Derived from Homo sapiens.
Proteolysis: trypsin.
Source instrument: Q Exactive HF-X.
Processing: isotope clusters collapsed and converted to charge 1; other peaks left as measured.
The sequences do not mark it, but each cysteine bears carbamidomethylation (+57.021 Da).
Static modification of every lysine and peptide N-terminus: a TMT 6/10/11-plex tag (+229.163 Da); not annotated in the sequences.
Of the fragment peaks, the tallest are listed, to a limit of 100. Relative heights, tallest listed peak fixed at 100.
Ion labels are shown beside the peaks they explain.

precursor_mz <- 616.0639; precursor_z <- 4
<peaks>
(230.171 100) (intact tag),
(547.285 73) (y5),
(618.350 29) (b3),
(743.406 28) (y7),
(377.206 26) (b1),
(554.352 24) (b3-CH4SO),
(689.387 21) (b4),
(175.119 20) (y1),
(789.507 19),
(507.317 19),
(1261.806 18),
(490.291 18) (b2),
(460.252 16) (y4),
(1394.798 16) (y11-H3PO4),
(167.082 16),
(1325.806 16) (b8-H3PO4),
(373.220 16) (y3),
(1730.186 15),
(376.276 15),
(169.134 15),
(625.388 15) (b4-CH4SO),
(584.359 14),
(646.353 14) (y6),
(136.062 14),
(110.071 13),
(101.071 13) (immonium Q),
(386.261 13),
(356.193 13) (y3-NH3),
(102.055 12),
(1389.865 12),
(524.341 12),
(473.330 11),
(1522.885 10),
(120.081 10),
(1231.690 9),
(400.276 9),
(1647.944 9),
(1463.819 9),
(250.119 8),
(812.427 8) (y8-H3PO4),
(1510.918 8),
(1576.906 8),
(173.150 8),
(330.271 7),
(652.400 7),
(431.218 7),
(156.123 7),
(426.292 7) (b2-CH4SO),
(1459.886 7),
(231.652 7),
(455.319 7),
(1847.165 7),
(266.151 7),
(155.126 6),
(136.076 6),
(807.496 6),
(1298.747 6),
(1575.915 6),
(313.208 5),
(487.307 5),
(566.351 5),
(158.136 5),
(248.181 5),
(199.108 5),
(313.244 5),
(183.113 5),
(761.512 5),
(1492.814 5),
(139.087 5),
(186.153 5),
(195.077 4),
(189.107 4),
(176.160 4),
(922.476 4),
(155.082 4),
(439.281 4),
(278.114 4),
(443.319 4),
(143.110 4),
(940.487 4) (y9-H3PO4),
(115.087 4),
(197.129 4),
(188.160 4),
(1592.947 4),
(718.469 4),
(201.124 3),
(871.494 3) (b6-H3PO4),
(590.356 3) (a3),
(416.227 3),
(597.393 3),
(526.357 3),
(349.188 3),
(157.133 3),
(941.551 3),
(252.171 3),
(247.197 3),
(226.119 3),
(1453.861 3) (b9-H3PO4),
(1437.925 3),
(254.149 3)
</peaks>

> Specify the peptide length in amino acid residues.
Peptide length = 17 residues.

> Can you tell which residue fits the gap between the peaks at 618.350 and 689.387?
The residue mass of alanine (A) is 71.037, which matches the gap of 71.037.

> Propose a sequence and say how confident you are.
M[+15.9949]LQALS[+79.9663]PKQS[+79.9663]PVSSPTR
Assignment confidence: secure